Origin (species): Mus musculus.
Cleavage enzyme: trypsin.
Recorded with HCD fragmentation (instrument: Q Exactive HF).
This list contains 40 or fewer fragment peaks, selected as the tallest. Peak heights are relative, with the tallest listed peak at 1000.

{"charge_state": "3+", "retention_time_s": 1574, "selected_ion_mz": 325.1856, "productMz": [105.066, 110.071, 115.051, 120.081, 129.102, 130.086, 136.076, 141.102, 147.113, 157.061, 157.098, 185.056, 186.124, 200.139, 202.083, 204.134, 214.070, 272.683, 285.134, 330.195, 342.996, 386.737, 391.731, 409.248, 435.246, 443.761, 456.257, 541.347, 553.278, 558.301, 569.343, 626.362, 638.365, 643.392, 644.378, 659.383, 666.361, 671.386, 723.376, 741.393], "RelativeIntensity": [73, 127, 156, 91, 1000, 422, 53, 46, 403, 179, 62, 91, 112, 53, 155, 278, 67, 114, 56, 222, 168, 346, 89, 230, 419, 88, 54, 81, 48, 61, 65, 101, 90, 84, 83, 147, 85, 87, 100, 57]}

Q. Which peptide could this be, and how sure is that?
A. SNLDRALGK
Confidence: very strong
Could also be: none found

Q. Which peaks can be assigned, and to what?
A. 129.102 y1-H2O | 130.086 y1-NH3 | 147.113 y1 | 185.056 b2-NH3 | 186.124 y2-H2O | 202.083 b2 | 204.134 y2 | 272.683 y5 2+ | 330.195 y6 2+ | 386.737 y7 2+ | 435.246 y8-NH3 2+ | 443.761 y8 2+ | 456.257 int(LDRA) | 659.383 y6

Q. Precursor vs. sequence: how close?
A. Compared with the calculated m/z (325.1857), the error amounts to -0.3 ppm.

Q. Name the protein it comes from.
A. Isocitrate dehydrogenase [NADP], mitochondrial (Idh2, P54071), residues 443 to 451.